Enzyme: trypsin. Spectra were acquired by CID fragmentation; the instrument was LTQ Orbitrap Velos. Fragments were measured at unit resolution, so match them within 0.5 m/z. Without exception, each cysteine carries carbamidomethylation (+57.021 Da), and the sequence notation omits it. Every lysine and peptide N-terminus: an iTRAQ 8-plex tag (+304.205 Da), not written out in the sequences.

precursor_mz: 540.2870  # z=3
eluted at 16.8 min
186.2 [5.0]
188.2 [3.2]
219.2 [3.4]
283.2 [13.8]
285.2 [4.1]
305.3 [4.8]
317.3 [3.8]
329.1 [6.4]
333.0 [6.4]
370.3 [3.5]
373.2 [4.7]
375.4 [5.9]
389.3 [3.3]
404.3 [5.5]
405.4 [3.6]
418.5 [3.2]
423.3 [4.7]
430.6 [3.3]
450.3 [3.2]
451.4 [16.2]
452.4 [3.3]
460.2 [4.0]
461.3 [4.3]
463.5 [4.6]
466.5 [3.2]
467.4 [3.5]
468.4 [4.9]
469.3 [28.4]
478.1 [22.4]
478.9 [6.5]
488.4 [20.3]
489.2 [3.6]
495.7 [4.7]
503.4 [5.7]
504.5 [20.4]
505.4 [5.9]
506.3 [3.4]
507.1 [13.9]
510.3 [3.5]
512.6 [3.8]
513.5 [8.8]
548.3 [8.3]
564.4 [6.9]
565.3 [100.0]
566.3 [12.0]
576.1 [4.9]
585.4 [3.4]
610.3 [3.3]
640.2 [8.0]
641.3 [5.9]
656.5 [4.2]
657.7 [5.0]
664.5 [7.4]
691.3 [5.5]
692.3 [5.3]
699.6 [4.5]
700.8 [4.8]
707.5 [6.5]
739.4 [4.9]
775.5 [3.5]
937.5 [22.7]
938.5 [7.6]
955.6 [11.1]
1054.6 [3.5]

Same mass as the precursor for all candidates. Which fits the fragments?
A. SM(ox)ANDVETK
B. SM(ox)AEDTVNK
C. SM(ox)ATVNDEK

Best fit: B
Matching b and y ions: 4 for A, 10 for B and 4 for C.

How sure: confident
Ion assignments:
451.4	y1
565.3	y2
283.2	y2++
664.5	y3
610.3	b3
739.4	b4
955.6	b6
478.1	b6++
1054.6	b7
548.3	y2-NH3
937.5	b6-H2O
469.3	b6-H2O++
452.4	y1 M+1
566.3	y2 M+1
938.5	b6-H2O M+1